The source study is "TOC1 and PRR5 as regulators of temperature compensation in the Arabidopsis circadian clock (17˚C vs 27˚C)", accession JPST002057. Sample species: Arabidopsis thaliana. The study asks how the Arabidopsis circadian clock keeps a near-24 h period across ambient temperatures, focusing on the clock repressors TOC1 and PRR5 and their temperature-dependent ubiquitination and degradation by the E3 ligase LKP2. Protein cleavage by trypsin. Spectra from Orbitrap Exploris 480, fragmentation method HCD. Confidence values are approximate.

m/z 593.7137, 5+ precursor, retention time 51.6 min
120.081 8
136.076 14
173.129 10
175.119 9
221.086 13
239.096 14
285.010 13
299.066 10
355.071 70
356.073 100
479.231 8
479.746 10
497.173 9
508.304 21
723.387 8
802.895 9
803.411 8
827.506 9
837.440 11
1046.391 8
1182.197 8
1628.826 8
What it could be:
1) GGDLRPTAGNPSLHGSSPILSLNSQPHVR, probability 60%
Fragment ions: 508.30 [y4]; 837.44 [y7]; 175.12 [y1]; 802.90 [b17²⁺]; 723.39 [y6]